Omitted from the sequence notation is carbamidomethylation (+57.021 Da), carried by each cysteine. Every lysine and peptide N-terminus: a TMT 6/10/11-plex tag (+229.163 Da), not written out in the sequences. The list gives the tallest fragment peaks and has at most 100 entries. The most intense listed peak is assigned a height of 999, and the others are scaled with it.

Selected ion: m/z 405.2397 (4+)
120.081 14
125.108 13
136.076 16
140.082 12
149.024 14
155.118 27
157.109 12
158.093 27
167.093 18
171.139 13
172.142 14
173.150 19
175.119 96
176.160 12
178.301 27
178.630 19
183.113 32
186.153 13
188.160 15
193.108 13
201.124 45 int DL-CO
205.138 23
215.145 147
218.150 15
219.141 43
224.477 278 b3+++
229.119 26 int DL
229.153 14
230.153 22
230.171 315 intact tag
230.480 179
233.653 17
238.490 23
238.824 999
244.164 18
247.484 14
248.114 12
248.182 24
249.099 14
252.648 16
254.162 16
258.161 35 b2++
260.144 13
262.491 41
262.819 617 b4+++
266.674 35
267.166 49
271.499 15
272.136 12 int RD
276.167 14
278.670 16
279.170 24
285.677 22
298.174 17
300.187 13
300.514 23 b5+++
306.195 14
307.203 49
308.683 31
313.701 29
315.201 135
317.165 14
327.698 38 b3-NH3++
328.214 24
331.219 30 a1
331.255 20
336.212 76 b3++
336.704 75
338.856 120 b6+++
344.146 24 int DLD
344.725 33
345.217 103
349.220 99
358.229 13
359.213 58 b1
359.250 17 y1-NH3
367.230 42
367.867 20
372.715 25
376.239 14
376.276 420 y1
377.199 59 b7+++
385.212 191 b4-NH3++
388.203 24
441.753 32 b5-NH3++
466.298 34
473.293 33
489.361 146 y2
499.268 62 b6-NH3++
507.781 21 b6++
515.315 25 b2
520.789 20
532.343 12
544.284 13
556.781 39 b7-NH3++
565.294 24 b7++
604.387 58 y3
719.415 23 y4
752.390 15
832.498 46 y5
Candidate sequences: {"ERRDLDDLK": 0.99}
Formula: C63[13C]8H122N18[15N]2O22
Mass error: +2.8 ppm
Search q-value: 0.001
Protein's organism: Mus musculus
Observed mass: 1616.930 Da
Residues whose order the peaks leave open: none

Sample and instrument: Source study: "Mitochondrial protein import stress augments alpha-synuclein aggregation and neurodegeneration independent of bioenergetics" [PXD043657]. Material from Mus musculus was analysed. Triton X-100 insoluble spinal cord fraction, EasyPep trypsin/Lys-C digestion, TMT labelling, pooled, high-pH reversed-phase fractionation into 8 fractions, 135 min nanoLC gradient, Orbitrap Fusion Lumos, MS2 at 50k resolution. The sample: material: spinal cord, Triton X-100 insoluble fraction; extract: 0.5% Triton X-100 insoluble fraction. Protease: trypsin. MS used: Orbitrap Fusion Lumos.